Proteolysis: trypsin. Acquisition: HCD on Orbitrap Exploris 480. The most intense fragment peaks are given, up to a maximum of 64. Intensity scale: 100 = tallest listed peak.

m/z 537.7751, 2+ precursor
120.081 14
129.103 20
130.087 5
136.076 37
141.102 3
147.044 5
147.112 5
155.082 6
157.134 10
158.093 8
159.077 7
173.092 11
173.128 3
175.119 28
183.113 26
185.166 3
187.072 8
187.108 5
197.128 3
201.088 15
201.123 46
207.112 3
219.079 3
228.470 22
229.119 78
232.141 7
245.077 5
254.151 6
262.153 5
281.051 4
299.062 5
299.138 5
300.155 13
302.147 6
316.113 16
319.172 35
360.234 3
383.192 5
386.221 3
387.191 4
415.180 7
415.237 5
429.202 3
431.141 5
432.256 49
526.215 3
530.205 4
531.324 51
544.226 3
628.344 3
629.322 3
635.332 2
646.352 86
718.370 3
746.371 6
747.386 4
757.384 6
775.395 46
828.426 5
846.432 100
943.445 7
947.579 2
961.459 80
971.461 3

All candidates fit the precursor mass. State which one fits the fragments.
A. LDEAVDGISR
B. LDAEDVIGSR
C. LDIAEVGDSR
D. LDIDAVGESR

Chosen: B (LDAEDVIGSR). b and y ions with a match: 8 for A, 13 for B, 5 for C and 5 for D.

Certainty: high, 99%
Peaks accounted for:
m/z 158.093: y1-NH3
m/z 159.077: int DA-CO
m/z 173.092: int AE-CO
m/z 175.119: y1
m/z 187.072: int DA
m/z 201.088: int AE
m/z 201.123: a2
m/z 229.119: b2
m/z 245.077: int ED
m/z 262.153: y2
m/z 300.155: b3
m/z 302.147: y3-NH3
m/z 316.113: int DAE
m/z 319.172: y3
m/z 415.180: int AEDV
m/z 429.202: b4
m/z 431.141: int DAED
m/z 432.256: y4
m/z 526.215: b5-H2O
m/z 531.324: y5
m/z 544.226: b5
m/z 628.344: y6-H2O
m/z 629.322: y6-NH3
m/z 646.352: y6
m/z 757.384: y7-H2O
m/z 775.395: y7
m/z 828.426: y8-H2O
m/z 846.432: y8
m/z 943.445: y9-H2O
m/z 961.459: y9